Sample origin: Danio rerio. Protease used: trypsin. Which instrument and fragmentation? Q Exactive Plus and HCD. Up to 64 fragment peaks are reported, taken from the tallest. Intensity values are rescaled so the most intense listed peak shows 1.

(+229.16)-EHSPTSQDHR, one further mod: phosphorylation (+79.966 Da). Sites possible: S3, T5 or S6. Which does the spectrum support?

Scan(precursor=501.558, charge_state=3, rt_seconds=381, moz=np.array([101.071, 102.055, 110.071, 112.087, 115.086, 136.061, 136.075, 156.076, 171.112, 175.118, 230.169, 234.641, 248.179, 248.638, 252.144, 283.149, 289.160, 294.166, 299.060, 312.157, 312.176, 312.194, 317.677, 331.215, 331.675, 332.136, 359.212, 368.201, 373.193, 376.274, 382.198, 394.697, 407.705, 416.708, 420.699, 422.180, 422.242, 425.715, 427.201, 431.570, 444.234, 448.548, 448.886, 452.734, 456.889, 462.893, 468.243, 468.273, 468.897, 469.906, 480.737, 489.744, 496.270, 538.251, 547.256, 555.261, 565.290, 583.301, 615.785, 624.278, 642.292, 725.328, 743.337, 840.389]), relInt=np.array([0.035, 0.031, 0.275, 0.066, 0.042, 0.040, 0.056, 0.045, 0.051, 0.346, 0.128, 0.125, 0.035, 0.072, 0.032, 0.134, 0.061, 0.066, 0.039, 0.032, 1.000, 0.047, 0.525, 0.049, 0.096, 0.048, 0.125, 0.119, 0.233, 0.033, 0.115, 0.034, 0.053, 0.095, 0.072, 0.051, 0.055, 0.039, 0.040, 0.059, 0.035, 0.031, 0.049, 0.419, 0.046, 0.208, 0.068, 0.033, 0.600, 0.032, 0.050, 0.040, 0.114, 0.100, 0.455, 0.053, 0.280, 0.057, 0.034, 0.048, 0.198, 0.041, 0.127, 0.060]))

The observation of y7++ at 420.699, y6 at 743.337 and y7 at 840.389 is consistent with S3 and inconsistent with T5. With the modification on S3 there is a fit to y7++ at 420.699, y5 at 642.292 and y6 at 743.337; with it on S6 there is not. (+229.16)-EHS(+79.97)PTSQDHR, modified at S3.

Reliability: 99%
Annotation:
101.071 imm(Q)
102.055 imm(E)
110.071 imm(H)
112.087 imm(R-NH3)
175.118 y1
230.169 intact tag
248.638 b2++
283.149 b3-H3PO4++
294.166 y2-H2O
312.176 y2
331.215 a1
331.675 b4-H3PO4++
332.136 b3++
359.212 b1
382.198 b5-H3PO4++
420.699 y7++
422.180 b5-H2O++
425.715 b6-H3PO4++
427.201 y3
468.273 a2
468.897 precursor-H3PO4+++
489.744 b7-H3PO4++
496.270 b2
547.256 b8-H3PO4++
555.261 y4
565.290 b3-H3PO4
615.785 b9-H3PO4++
624.278 y5-H2O
642.292 y5
725.328 y6-H2O
743.337 y6
840.389 y7